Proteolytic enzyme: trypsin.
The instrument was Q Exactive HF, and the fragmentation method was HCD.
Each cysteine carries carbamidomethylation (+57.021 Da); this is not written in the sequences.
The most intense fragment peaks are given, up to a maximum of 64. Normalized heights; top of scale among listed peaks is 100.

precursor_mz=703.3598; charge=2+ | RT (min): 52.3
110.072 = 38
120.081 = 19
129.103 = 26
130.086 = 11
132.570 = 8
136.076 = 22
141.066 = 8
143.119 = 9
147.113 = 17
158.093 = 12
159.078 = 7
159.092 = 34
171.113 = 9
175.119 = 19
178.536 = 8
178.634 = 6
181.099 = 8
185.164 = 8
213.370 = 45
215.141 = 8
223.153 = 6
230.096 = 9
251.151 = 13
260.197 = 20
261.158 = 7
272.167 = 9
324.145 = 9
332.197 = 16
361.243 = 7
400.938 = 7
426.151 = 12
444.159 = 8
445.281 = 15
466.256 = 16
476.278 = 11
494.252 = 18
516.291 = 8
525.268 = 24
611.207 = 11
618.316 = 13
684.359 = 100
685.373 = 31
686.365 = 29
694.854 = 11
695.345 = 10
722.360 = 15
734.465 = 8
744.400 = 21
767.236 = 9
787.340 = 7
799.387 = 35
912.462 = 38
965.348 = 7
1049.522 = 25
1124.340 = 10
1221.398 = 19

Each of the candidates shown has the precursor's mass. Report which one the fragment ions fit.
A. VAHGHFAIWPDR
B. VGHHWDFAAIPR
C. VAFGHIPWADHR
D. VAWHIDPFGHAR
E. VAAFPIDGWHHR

Answer D: VAWHIDPFGHAR. Matched b and y ions per candidate: 4 for A, 2 for B, 3 for C, 9 for D and 3 for E.

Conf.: near certain
Fragment ions: y6 at 684.36; immonium H at 110.07; y8 at 912.46; y7 at 799.39; immonium W at 159.09; y9 at 1049.52; y9++ at 525.27; y1 at 175.12; immonium F at 120.08; b4 at 494.25; a4 at 466.26; b6 at 722.36; internal HI at 251.15; y1-NH3 at 158.09; prec-NH3++ at 694.85; b2 at 171.11; internal WH at 324.15; a2 at 143.12